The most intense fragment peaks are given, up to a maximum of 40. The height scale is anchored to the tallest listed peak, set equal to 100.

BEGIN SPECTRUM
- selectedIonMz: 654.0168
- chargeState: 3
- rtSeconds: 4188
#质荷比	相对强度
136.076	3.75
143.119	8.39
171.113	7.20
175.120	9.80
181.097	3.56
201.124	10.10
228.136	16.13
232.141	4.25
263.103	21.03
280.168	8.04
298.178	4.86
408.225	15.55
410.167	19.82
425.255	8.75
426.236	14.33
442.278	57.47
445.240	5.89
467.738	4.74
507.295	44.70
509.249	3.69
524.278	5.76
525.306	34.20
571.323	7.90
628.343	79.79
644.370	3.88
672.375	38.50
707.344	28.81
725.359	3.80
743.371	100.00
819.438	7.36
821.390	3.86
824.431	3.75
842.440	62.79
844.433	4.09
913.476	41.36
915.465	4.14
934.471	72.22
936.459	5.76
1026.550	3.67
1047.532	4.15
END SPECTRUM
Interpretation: unknown
Neutral mass: 1959.029 Da

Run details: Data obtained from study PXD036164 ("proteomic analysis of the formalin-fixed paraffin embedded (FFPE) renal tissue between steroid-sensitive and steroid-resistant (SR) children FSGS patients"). The sample derives from Homo sapiens. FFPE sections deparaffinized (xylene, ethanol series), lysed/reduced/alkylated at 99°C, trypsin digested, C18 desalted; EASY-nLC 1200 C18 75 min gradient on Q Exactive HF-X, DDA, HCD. The sample: material: kidney biopsy, formalin-fixed paraffin-embedded; clinical group: focal segmental glomerulosclerosis (children). Enzyme: trypsin. The spectra were recorded with HCD fragmentation.